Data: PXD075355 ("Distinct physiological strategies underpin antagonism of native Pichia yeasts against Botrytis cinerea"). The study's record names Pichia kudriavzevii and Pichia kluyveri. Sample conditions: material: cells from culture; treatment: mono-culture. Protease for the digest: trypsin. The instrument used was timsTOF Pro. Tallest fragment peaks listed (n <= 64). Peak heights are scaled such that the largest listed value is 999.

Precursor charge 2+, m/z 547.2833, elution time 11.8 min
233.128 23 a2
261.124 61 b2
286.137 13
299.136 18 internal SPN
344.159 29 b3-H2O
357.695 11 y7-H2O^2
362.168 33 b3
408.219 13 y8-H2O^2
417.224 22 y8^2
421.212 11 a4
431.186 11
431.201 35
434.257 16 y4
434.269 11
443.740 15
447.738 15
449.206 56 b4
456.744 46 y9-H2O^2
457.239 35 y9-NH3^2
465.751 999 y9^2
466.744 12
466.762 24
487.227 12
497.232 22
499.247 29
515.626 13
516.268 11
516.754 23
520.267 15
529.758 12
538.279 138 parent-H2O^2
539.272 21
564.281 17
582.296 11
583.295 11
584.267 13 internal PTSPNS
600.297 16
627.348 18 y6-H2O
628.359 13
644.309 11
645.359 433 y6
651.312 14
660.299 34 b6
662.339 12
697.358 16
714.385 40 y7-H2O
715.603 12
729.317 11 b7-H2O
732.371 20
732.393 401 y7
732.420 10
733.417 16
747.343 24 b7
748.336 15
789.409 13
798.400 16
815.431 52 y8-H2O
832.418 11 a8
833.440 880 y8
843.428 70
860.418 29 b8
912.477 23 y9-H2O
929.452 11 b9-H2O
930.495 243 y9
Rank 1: YPTSPNSLSK (99%)
Matched intensity: 86%
Cleavages seen: 7 of 9
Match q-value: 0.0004
Neutral mass: 1092.552 Da
Order not fixed by the main ion series: P5-N6, S9-K10